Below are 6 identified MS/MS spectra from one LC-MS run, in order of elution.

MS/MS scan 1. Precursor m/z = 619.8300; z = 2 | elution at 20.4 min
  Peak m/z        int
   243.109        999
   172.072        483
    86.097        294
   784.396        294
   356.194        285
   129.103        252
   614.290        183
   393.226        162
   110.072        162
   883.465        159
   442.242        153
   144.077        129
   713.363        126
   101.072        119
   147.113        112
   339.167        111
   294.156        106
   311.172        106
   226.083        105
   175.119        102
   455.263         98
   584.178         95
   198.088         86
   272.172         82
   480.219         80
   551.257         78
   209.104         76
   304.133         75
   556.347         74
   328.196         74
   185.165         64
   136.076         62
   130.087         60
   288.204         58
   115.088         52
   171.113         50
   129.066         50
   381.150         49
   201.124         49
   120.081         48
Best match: [+43.0058]-QALVAVGDHASK
ID confidence: secure
Precursor mass error: +3.2 ppm
Annotation: 86.097 = immonium L/I, 101.072 = immonium Q, 110.072 = immonium H, 129.103 = y1-H2O+, 130.087 = y1-NH3+, 144.077 = a1+, 147.113 = y1+, 171.113 = int(VA), 172.072 = b1+, 209.104 = int(HA), 226.083 = b2-NH3+, 243.109 = b2+, 328.196 = a3+, 339.167 = b3-NH3+, 356.194 = b3+, 381.150 = int(GDHA), 442.242 = y4+, 455.263 = b4+, 614.290 = y6+, 713.363 = y7+, 784.396 = y8+, 883.465 = y9+

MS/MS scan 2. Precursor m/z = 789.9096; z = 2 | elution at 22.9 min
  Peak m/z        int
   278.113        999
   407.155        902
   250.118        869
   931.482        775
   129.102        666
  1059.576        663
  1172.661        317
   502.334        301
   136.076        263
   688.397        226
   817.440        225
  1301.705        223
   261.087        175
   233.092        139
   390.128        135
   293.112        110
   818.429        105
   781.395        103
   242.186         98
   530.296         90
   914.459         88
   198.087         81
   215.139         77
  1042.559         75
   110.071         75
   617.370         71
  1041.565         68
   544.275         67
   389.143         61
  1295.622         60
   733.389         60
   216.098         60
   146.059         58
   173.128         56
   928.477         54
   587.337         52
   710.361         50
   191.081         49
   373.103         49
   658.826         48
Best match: NYEIKNEADRTLI
ID confidence: secure
Precursor mass error: -0.2 ppm
Annotation: 136.076 = immonium Y, 215.139 = int(TL), 242.186 = int(IK), 250.118 = a2+, 261.087 = b2-NH3+, 278.113 = b2+, 293.112 = int(YE), 389.143 = b3-H2O+, 390.128 = b3-NH3+, 407.155 = b3+, 502.334 = y4+, 530.296 = y9++, 688.397 = y6+, 781.395 = prec-NH3++, 817.440 = y7+, 914.459 = y8-NH3+, 931.482 = y8+, 1041.565 = y9-H2O+, 1042.559 = y9-NH3+, 1059.576 = y9+, 1172.661 = y10+, 1301.705 = y11+

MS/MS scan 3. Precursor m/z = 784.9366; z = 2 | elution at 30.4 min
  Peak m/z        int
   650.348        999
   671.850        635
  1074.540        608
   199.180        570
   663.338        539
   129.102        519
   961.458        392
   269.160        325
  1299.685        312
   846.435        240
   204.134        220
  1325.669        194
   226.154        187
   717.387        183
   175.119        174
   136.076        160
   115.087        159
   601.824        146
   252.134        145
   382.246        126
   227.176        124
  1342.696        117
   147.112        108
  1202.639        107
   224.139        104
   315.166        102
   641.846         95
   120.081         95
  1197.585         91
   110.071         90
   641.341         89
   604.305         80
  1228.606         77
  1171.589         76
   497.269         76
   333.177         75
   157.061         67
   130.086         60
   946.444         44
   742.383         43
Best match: [+43.0058]-LLPKLDELRDEGK
ID confidence: secure
Precursor mass error: +1.1 ppm
Annotation: 129.102 = a1+, 130.086 = y1-NH3+, 147.112 = y1+, 204.134 = y2+, 226.154 = int(PK), 315.166 = y3-H2O+, 333.177 = y3+, 601.824 = y10++, 604.305 = y5+, 641.341 = y11-H2O++, 641.846 = y11-H2O++ iso1, 650.348 = y11++, 717.387 = y6+, 846.435 = y7+, 961.458 = y8+, 1074.540 = y9+, 1202.639 = y10+, 1299.685 = y11+

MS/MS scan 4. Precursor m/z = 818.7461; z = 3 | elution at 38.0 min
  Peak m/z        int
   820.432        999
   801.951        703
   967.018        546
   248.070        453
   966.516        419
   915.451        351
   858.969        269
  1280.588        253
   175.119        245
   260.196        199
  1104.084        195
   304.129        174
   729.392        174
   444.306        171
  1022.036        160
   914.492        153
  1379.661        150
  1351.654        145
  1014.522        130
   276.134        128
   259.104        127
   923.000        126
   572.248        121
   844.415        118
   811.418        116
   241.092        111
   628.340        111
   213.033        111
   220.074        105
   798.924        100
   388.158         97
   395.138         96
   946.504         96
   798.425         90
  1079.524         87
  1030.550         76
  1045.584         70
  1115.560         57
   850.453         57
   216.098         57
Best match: SC[+57.0215]FQSQNPGVSTVVLGAYDLRR
ID confidence: probable
Precursor mass error: +1.8 ppm
Annotation: 175.119 = y1+, 216.098 = int(QS), 220.074 = a2+, 248.070 = b2+, 276.134 = int(FQ), 395.138 = b3+, 444.306 = y3+, 801.951 = y15++, 850.453 = y7+, 858.969 = y16++, 914.492 = y17-NH3++, 923.000 = y17++, 946.504 = y8-NH3+, 966.516 = y18++, 967.018 = y18++ iso1, 1022.036 = y19-NH3++, 1030.550 = y19++, 1045.584 = y9-NH3+, 1104.084 = y20++

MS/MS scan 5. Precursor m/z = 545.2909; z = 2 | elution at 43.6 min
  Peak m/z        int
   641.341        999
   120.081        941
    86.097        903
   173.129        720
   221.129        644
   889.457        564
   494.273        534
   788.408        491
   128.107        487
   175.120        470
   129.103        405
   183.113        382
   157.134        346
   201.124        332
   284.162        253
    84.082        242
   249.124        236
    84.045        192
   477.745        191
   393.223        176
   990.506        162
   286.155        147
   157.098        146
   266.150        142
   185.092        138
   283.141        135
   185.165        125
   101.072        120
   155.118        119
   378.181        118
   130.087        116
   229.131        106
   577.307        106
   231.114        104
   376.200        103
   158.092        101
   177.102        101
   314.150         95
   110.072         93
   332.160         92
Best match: VTTFFTFAR
ID confidence: secure
Precursor mass error: +1.6 ppm
Annotation: 120.081 = immonium F, 158.092 = y1-NH3+, 173.129 = a2+, 175.120 = y1+, 183.113 = b2-H2O+, 201.124 = b2+, 221.129 = int(TF-CO), 229.131 = y2-NH3+, 231.114 = int(TF-H2O), 249.124 = int(TF), 284.162 = b3-H2O+, 376.200 = y3-NH3+, 393.223 = y3+, 494.273 = y4+, 641.341 = y5+, 788.408 = y6+, 889.457 = y7+, 990.506 = y8+

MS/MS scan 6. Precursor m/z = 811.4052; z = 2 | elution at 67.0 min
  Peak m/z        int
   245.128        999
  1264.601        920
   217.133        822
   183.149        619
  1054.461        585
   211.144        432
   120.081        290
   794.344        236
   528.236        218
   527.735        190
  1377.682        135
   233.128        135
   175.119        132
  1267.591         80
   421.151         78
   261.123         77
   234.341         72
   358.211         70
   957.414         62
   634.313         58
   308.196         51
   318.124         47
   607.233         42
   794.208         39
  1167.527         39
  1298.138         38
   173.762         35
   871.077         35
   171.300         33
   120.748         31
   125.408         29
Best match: FPIPLPYC[+57.0215]WLC[+57.0215]R
ID confidence: secure
Precursor mass error: +0.8 ppm
Annotation: 120.081 = immonium F, 175.119 = y1+, 183.149 = int(PI-CO), 211.144 = int(PI), 217.133 = a2+, 233.128 = int(PY-CO), 245.128 = b2+, 261.123 = int(PY), 308.196 = int(PIP), 318.124 = y2-NH3+, 358.211 = b3+, 421.151 = int(PYC[+57.0215]), 527.735 = y7++, 528.236 = y7++ iso1, 607.233 = int(PYC[+57.0215]W), 634.313 = y4+, 794.344 = y5+, 957.414 = y6+, 1054.461 = y7+, 1264.601 = y9+, 1377.682 = y10+

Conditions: The sample originates from Homo sapiens. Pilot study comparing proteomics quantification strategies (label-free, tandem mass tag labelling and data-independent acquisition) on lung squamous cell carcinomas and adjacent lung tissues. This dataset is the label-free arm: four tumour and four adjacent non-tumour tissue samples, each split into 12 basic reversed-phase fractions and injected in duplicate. Sample details: material: lung tissue; clinical group: lung squamous cell carcinoma tumor; method: label-free LC-MS/MS, Q Exactive, basic reversed-phase fractionation; fraction: bRPLC fraction 06. Which fragmentation method? HCD.